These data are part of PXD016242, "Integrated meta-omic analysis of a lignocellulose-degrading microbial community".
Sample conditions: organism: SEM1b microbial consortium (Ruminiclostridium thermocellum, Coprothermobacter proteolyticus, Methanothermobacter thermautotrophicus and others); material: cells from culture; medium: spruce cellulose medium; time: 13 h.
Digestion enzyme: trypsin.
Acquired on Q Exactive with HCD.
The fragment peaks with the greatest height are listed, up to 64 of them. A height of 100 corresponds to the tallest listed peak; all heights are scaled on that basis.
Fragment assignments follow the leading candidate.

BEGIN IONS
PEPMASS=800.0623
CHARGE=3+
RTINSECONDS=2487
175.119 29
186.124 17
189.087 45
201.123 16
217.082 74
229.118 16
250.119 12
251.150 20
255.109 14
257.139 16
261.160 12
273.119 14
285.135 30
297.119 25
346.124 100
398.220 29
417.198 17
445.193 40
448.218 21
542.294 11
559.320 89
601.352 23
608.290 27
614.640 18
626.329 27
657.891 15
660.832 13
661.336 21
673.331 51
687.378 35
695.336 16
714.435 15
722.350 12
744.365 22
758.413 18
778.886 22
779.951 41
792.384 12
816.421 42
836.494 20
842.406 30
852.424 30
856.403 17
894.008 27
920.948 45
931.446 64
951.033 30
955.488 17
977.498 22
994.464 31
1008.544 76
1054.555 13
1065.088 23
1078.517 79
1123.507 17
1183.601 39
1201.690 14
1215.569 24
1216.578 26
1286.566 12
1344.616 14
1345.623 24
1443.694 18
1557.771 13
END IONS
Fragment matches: {"175.119": "y(1) +R", "559.320": "y(5)", "687.378": "y(6) +Q", "816.421": "y(7) +E", "931.446": "y(8) +D", "1078.517": "y(9) +F", "1215.569": "y(10) +H", "608.290": "y(10)^2+", "1344.616": "y(11) +E", "1443.694": "y(12) +V", "722.350": "y(12)^2+", "778.886": "y(13)^2+ +I", "852.424": "y(14)^2+ +F", "920.948": "y(15)^2+ +H", "977.498": "y(16)^2+ +L", "217.082": "b(2) +SE", "346.124": "b(3) +E", "445.193": "b(4) +V", "695.336": "b(6) +LH", "842.406": "b(7) +F", "955.488": "b(8) +I", "1054.555": "b(9) +V", "1183.601": "b(10) +E", "660.832": "b(11)^2+ +H", "856.403": "b(14)^2+ +FDE", "542.294": "y(5)-NH3", "189.087": "a(2)", "417.198": "a(4)", "201.123": "internal-SL", "229.118": "internal-EV", "251.150": "internal-LH", "257.139": "internal-HF-CO", "261.160": "internal-FI", "285.135": "internal-HF", "398.220": "internal-LHF", "661.336": "b(11)^2+ iso1", "1216.578": "y(10) iso1"}
Call: SEEVLHFIVEHFDEQPSSLR
Confidence in the match: 0.99
Close rivals: none found
Precursor error: +2.1 ppm; Cleavages seen: 15 of 19; Neutral mass: 2397.165 Da; Order not shown by the fragments: S1-E2, P16-L19